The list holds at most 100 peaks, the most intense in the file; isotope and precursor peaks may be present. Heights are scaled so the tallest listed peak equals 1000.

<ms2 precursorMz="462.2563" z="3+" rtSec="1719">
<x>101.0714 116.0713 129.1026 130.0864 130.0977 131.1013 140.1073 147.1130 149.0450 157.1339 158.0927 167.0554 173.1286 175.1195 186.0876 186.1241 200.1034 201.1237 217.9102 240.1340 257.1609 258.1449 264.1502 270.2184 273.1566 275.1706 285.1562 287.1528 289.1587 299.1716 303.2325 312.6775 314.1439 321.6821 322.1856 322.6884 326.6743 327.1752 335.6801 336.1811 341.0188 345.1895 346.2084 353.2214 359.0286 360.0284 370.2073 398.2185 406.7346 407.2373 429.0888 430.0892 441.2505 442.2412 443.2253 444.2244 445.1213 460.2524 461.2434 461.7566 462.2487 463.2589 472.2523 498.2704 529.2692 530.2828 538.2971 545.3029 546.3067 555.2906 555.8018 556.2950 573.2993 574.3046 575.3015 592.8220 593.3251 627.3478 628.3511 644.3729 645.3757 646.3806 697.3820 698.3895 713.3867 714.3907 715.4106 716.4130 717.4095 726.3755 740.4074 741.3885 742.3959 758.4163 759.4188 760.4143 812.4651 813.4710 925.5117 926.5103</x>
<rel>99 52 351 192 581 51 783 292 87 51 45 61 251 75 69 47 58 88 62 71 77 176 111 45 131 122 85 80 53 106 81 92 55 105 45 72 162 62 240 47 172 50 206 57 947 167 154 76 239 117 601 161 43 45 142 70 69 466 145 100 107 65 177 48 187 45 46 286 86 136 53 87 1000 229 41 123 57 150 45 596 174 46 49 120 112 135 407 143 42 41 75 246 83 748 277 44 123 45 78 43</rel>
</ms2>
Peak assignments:
147.1130 y1
275.1706 y2
346.2084 y3
460.2524 y4
644.3729 y5
715.4106 y6
812.4651 y7
406.7346 y7²⁺
592.8220 y10²⁺
201.1237 b2
472.2523 b4
573.2993 b5
287.1528 b5²⁺
335.6801 b6²⁺
741.3885 b7
925.5117 b8
555.8018 b10²⁺
129.1026 y1-H2O
130.0864 y1-NH3
257.1609 y2-H2O
258.1449 y2-NH3
442.2412 y4-H2O
443.2253 y4-NH3
627.3478 y5-NH3
698.3895 y6-NH3
398.2185 y7-NH3²⁺
555.2906 b5-H2O
326.6743 b6-H2O²⁺
173.1286 a2
545.3029 a5
158.0927 NA-CO internal
186.0876 NA internal
200.1034 AQ internal
299.1716 K[+56.0262]N internal
314.1439 NAQ internal
353.2214 PAK[+56.0262] internal
370.2073 AK[+56.0262]N internal
498.2704 K[+56.0262]NAQ internal
538.2971 PAK[+56.0262]NA internal
101.0714 imm(Q)
327.1752 b6-H2O²⁺+i
336.1811 b6²⁺+i
407.2373 y7²⁺+i
444.2244 y4-NH3+i
546.3067 a5+i
556.2950 b5-H2O+i
574.3046 b5+i
593.3251 y10²⁺+i
628.3511 y5-NH3+i
645.3757 y5+i
646.3806 y5+2i
716.4130 y6+i
742.3959 b7+i
813.4710 y7+i
926.5103 b8+i
Sequence: SIRDTPAK[+56.0262]NAQK (prob. 90%)
PTMs: propionylation on K8; Elemental formula: C58H101N19O20; Monoisotopic mass: 1383.7470 Da; Error: +0.0 ppm; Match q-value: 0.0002; Protein match: Nucleophosmin (NPM1, P06748); Residues: 195-206; Precursor neutral mass: 1383.747 Da; Stretches of unproven order: S1-I2, R3-D4

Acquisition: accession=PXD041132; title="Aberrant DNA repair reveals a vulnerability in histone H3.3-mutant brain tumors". Sample organism: Homo sapiens. Experimental condition: run type: blank. The sample was digested using trypsin. MS2 spectra: HCD, acquired on Q Exactive HF.